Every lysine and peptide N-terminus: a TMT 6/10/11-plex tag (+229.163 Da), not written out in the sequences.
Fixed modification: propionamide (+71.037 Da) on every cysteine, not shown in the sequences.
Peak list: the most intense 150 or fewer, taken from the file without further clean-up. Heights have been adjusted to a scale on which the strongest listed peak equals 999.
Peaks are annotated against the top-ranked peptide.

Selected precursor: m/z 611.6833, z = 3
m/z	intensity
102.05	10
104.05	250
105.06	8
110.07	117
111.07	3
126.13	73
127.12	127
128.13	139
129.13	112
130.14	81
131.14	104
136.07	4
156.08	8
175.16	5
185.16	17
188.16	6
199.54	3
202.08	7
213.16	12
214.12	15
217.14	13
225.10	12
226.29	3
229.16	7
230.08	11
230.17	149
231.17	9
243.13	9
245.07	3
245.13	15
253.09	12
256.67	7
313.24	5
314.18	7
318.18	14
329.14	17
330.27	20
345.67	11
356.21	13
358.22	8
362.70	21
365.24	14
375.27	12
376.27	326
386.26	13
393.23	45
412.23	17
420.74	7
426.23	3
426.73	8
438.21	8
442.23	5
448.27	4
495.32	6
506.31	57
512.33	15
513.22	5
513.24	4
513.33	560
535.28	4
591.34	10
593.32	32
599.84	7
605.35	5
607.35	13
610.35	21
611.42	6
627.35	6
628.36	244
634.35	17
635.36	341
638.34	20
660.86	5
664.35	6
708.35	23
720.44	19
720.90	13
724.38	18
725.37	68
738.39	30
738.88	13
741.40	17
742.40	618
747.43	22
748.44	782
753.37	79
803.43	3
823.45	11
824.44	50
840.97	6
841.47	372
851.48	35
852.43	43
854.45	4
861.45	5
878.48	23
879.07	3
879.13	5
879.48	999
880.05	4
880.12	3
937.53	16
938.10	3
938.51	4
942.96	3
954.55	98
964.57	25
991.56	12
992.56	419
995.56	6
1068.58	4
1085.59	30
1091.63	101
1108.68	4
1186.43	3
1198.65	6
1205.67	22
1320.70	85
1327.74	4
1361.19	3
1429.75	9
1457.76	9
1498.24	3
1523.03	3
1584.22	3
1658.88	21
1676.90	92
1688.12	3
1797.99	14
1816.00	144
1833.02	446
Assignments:
376.27	y1
513.33	y2
628.36	y3
742.40	y4
841.47	y5
954.55	y6
1085.59	y7
599.84	y8^2
720.90	y10^2
393.23	b1
506.31	b2
635.36	b3
748.44	b4
879.48	b5
992.56	b6
1091.63	b7
1205.67	b8
1320.70	b9
1457.76	b10
495.32	y2-H2O
610.35	y3-H2O
724.38	y4-H2O
725.37	y4-NH3
362.70	y4-H2O^2
823.45	y5-H2O
824.44	y5-NH3
412.23	y5-H2O^2
937.53	y6-NH3
365.24	a1
720.44	a4
851.48	a5
964.57	a6
1429.75	a10
1833.02	p
185.16	int(IV-CO)
202.08	int(ND-CO)
213.16	int(IV)
214.12	int(VN)
217.14	int(LM-CO)
225.10	int(DH-CO)
230.08	int(ND)
243.13	int(LE)
245.13	int(LM)
253.09	int(DH)
329.14	int(VND)
358.22	int(LMI)
442.23	int(IVND)
102.05	immonium E
104.05	immonium M
110.07	immonium H
136.07	immonium Y
230.17	tag ion
126.13	reporter
127.12	reporter
128.13	reporter
129.13	reporter
130.14	reporter
131.14	reporter
105.06	immonium M 13C
111.07	immonium H 13C
231.17	tag ion 13C
Rank 1: YLELMIVNDHK
Estimated probability: 0.99
Modified residues: only the fixed ones
Monoisotopic mass: 1832.0272 Da
Protein match: Disintegrin and metalloproteinase domain-containing protein 23 (Adam23, Q9R1V7)
Residues: 297-307
Organism: Mus musculus
Stretches of unproven order: none

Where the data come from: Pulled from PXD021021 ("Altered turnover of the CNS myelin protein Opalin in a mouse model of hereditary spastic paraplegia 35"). Sample organism: Mus musculus. Conditions of this sample: material: brain myelin; mixed conditions: wild type and FA2H knockout at 6, 13 and 17 months. Digestion enzyme: trypsin. MS/MS acquired on LTQ Orbitrap Velos. Fragment peaks have been charge-reduced to 1+ wherever their charge could be determined.